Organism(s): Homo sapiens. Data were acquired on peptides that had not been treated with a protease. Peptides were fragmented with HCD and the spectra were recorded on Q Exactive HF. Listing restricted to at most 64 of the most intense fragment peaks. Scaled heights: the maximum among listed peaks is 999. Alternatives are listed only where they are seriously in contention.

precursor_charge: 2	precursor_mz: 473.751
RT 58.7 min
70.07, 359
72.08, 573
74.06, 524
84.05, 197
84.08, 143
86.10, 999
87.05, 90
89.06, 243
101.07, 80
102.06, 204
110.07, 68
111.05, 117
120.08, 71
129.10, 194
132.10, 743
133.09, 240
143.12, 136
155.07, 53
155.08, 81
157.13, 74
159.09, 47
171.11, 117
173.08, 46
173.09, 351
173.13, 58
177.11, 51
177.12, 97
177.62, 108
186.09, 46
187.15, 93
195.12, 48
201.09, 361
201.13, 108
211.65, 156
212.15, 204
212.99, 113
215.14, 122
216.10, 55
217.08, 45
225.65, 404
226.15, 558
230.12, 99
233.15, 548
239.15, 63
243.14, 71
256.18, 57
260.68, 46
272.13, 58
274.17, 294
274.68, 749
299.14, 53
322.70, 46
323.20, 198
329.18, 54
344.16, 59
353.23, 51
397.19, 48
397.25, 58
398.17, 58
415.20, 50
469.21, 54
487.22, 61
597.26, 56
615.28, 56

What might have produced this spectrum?
AEANTQVTL - 99%

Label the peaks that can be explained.
72.08 is imm. V, 74.06 is imm. T, 84.05 is imm. E-H2O, 86.10 is imm. L/I, 101.07 is imm. Q, 102.06 is imm. E, 132.10 is y1, 173.09 is a2, 201.09 is b2, 215.14 is y2-H2O, 233.15 is y2, 272.13 is b3, 329.18 is int(TQV), 344.16 is int(NTQ), 415.20 is int(ANTQ), 469.21 is b5-H2O, 487.22 is b5, 597.26 is b6-H2O, 615.28 is b6

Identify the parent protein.
OTU domain-containing protein 3 (OTUD3, Q5T2D3), residues 381 to 389.

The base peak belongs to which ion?
The peak at m/z 86.10 comes from imm. L/I, that is, the immonium ion of leucine or isoleucine.

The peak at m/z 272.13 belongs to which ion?
m/z 272.13 is assigned as b3, that is, the first 3 residues (AEA), charge 1+.

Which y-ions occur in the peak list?
y1 and y2.